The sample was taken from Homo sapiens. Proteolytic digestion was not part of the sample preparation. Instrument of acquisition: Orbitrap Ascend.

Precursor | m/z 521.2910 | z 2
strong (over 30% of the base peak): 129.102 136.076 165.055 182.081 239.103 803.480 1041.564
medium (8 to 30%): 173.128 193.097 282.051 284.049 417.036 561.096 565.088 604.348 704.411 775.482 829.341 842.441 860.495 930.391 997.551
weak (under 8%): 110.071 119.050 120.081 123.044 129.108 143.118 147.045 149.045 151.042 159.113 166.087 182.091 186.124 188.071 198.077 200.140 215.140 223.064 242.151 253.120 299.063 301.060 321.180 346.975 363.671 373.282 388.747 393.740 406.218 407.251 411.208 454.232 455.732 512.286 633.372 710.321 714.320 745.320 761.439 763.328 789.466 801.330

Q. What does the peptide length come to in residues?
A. Residues: 10.

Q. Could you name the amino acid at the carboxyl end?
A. The residue is tyrosine (Y).

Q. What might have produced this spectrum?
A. AKKGFTAVGY (98%)

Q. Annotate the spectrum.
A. 120.081 is F immonium, 136.076 is Y immonium, 182.081 is y1, 200.140 is b2, 239.103 is y2, 512.286 is precursor-H2O++, 633.372 is b6, 704.411 is b7, 775.482 is a8, 803.480 is b8, 842.441 is y8, 860.495 is b9

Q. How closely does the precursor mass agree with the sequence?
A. The mass error is +1.9 ppm, as the calculated m/z is 521.2900.